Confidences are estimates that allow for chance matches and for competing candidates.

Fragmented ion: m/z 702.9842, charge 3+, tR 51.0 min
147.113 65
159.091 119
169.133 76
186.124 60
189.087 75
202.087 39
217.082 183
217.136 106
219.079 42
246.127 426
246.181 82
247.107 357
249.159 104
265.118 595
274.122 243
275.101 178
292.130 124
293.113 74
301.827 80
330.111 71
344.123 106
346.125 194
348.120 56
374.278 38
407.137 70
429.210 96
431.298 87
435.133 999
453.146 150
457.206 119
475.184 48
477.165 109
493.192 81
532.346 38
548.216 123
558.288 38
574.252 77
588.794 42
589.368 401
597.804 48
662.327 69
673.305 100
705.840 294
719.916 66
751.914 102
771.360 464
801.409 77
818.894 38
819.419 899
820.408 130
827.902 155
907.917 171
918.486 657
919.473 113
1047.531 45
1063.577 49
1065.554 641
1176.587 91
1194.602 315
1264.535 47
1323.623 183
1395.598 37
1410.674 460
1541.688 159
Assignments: 147.113 -> y1, 186.124 -> int GK, 189.087 -> int SE-28, 217.082 -> int SE, 219.079 -> int MS, 246.127 -> int C[+57.0215]I-28, 246.181 -> y2, 265.118 -> a2, 274.122 -> int C[+57.0215]I, 275.101 -> b2-18, 293.113 -> b2, 330.111 -> int MSE-18, 346.125 -> int SEE, 348.120 -> int MSE, 374.278 -> y3, 431.298 -> y4, 435.133 -> b3-18, 453.146 -> b3, 477.165 -> int MSEE, 493.192 -> int SEEF, 532.346 -> y5, 548.216 -> b4-18, 588.794 -> y11-18^2, 589.368 -> y6, 597.804 -> y11^2, 662.327 -> y12^2, 705.840 -> y13^2, 771.360 -> y14^2, 801.409 -> y8-18, 818.894 -> y15-18^2, 819.419 -> y8, 827.902 -> y15^2, 907.917 -> y16^2, 918.486 -> y9, 1065.554 -> y10, 1176.587 -> y11-18, 1194.602 -> y11, 1410.674 -> y13
Putative peptide: EYC[+57.0215]IMSEEFVDDGTGKVK, 99%
Formula: C90H139N21O33S2
Theoretical neutral mass: 2105.9286 Da
Precursor error: +1.0 ppm
Intensity explained: 77%
Bonds covered: 15 of 17
Protein: Glutamate synthase [NADH] (SMACR_02431, A0A8S8ZNE8)
Protein positions: 1967-1984
Protein's organism: Sordaria macrospora
Neutral mass: 2105.931 Da

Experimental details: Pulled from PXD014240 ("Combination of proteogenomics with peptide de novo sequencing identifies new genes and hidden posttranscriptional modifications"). The sample derives from Sordaria macrospora. enzyme=trypsin.